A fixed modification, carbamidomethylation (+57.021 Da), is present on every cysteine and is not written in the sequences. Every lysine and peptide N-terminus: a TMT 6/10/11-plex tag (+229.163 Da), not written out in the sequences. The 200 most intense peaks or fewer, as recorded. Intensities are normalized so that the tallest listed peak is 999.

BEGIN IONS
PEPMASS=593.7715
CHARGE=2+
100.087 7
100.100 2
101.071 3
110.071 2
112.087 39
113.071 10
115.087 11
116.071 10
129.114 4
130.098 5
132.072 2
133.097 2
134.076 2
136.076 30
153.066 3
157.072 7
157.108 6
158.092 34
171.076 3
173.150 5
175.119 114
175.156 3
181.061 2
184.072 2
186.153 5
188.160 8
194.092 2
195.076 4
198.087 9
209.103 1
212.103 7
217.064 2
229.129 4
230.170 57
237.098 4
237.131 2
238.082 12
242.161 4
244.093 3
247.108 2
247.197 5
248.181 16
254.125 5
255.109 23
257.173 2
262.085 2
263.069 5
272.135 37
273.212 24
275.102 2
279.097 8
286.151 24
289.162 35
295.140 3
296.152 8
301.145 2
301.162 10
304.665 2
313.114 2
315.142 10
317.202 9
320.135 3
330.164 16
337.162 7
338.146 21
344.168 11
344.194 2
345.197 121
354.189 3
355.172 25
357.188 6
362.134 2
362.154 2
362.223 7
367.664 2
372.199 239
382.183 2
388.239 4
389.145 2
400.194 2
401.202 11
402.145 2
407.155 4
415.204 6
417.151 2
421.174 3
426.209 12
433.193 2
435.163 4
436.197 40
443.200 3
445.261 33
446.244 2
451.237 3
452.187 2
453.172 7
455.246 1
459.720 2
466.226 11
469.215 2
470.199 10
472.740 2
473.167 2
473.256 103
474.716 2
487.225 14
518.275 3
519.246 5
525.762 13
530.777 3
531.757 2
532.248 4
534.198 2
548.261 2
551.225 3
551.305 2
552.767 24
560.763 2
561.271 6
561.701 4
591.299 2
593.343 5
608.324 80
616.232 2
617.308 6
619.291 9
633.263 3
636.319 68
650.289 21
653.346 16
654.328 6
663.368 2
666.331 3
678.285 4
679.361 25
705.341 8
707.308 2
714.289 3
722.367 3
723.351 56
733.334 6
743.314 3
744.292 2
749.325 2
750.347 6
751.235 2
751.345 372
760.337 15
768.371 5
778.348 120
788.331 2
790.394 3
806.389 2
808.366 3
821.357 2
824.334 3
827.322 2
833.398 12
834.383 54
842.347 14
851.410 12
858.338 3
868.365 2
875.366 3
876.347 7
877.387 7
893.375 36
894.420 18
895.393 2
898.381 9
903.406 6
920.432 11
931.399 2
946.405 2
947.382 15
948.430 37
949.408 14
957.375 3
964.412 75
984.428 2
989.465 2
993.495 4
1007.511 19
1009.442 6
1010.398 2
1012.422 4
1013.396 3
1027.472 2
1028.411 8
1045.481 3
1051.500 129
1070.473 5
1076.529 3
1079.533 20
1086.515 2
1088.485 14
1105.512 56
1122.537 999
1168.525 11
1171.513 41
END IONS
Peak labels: 175.12 [y1 +R], 289.16 [y2 +N], 436.20 [y3 +M[Oxidation]], 551.23 [y4 +D], 714.29 [y5 +Y], 842.35 [y6 +Q], 345.20 [b1 +D], 473.26 [b2 +Q], 636.32 [b3 +Y], 751.35 [b4 +D], 898.38 [b5 +M[Oxidation]], 1012.42 [b6 +N], 157.11 [y1-H2O], 158.09 [y1-NH3], 272.14 [y2-NH3], 372.20 [y3-CH4SO], 487.23 [y4-CH4SO], 534.20 [y4-NH3], 650.29 [y5-CH4SO], 778.35 [y6-CH4SO], 824.33 [y6-H2O], 455.25 [b2-H2O], 619.29 [b3-NH3], 733.33 [b4-H2O], 834.38 [b5-CH4SO], 948.43 [b6-CH4SO], 317.20 [a1], 445.26 [a2], 608.32 [a3], 723.35 [a4], 984.43 [a6], 407.16 [int. QYD], 101.07 [Q immonium], 112.09 [R-NH3 immonium], 129.11 [R immonium], 136.08 [Y immonium], 230.17 [cleaved tag]
Putative peptide: DQYDM[Oxidation]NR, probability 0.99
Chemical formula: C45[13C]4H76N13[15N]O18S; Mass error: -0.2 ppm; Explained intensity: 44%; Bond coverage: 6 of 6; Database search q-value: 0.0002; From protein: Cytidylate kinase (cmk, P63805); Neutral mass: 1185.528 Da; Residues whose order the peaks leave open: none

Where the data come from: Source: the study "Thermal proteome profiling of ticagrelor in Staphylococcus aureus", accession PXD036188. This one is from Staphylococcus aureus. The sample: tmt mix: ticagrelor doses and temperatures (2D thermal proteome profiling). Proteolytic enzyme: trypsin. Which instrument? Q Exactive.